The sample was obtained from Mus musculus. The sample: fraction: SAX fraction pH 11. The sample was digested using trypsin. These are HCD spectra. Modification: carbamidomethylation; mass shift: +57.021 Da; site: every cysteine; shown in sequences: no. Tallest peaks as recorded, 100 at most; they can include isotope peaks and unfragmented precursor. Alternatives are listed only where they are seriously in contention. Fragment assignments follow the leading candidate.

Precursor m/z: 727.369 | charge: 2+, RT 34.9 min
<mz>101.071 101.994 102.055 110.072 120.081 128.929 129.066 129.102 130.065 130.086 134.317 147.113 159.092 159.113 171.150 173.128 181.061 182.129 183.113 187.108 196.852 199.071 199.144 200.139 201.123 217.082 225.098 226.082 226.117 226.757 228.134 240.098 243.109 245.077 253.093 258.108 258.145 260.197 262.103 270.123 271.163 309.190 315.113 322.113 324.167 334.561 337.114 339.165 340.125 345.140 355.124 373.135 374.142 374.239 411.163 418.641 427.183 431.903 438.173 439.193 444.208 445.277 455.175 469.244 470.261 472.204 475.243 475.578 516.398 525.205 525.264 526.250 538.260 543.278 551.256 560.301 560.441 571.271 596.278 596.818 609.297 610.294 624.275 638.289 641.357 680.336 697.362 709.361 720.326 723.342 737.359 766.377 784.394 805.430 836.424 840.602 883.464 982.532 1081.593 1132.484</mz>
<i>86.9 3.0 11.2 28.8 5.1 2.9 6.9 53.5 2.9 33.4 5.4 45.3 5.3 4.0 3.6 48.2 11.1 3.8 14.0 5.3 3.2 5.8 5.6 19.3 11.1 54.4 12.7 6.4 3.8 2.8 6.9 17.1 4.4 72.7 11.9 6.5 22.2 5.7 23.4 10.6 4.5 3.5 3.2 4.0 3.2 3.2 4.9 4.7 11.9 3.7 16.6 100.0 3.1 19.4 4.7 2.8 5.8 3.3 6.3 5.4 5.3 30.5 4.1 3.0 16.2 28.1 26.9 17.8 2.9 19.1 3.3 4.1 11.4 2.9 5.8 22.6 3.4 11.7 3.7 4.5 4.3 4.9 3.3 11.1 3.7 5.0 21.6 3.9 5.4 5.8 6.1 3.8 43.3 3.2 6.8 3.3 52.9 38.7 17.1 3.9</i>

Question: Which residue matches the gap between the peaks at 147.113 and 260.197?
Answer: The difference is 113.084, which corresponds to leucine or isoleucine (L/I), residue mass 113.084.

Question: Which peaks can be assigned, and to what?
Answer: y1 +K = 147.113 | y2 +L = 260.197 | y3 +N = 374.239 | y4 +A = 445.277 | y5 +D = 560.301 | y6 +H = 697.362 | y7 +S = 784.394 | y8 +V = 883.464 | y9 +V = 982.532 | y10 +V = 1081.593 | b2 +DE = 245.077 | b3 +Q = 373.135 | b4 +V = 472.204 | b5 +V = 571.271 | y1-H2O = 129.102 | y1-NH3 = 130.086 | y5-NH3 = 543.278 | y6-NH3 = 680.336 | y7-H2O = 766.377 | y11-NH3²⁺ = 596.818 | b3-H2O = 355.124 | b4-NH3 = 455.175 | a2 = 217.082 | a3 = 345.140 | a4 = 444.208 | int. VS-CO = 159.113 | int. VV-CO = 171.150 | int. VS = 187.108 | int. VV = 199.144 | int. QV-CO = 200.139 | int. SH = 225.098 | int. QV = 228.134 | int. EQ-H2O = 240.098 | int. HD = 253.093 | int. EQ = 258.108 | int. SHD-H2O = 322.113 | int. VSH = 324.167 | int. SHD = 340.125 | int. SHDA = 411.163 | int. HDAN = 438.173 | int. VSHD = 439.193 | imm Q = 101.071 | imm E = 102.055 | imm H = 110.072 | b3 iso1 = 374.142

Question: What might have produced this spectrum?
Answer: {"DEQVVVSHDANLK": "99%"}